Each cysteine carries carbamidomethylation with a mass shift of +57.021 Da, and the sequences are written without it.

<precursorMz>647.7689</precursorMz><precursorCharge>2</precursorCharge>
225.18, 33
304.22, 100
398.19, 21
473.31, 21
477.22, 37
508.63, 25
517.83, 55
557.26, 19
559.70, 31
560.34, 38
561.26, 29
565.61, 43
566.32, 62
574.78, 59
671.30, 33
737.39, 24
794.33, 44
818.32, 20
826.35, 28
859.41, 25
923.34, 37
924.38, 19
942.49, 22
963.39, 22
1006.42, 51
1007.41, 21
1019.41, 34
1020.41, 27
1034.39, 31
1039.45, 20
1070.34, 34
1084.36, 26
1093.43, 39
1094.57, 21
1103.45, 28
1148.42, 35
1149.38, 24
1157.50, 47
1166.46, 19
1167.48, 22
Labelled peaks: 574.78 = b10 2+ | 1157.50 = y10 | 794.33 = y7 | 477.22 = y4 | 923.34 = y8 | 1148.42 = b10 | 1070.34 = y9 | 225.18 = b2 | 671.30 = b6 | 1149.38 = b10 isotope | 737.39 = y6 | 473.31 = a4 | 818.32 = b7 | 924.38 = y8 isotope
Possible peptides:
1. HSM(ox)EGIM(ox)TNDK	fairly confident, 90%
Modified residues: oxidation on M3 and oxidation on M7
Theoretical neutral mass: 1293.5329 Da
Error: -7.5 ppm
Intensity explained: 35%
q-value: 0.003
Protein: Ribonuclease R (rnr, A0A1Z3NC29)
Protein positions: 36-46
Observed mass: 1293.523 Da
Stretches of unproven order: T8-D10

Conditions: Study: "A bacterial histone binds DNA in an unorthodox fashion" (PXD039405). The study tests whether the histone-fold protein Bd0055 is an abundant chromatin component in the predatory bacterium Bdellovibrio bacteriovorus. Label-free proteomics was done on whole cell extracts of attack-phase cells and on sucrose-gradient fractions (soluble top fraction versus nucleoid fraction) to measure protein abundance and nucleoid enrichment. This deposit holds whole cell extract runs and top-fraction runs, each in duplicate. Recorded for this sample: organism: Bdellovibrio bacteriovorus; material: cells; extract: sucrose gradient top fraction (soluble cytosolic proteins); method: LTQ Orbitrap Velos, CID, 120 min stepped gradient. Proteins were digested with trypsin. Fragmented by CID. Fragment m/z values are accurate only to about 0.5.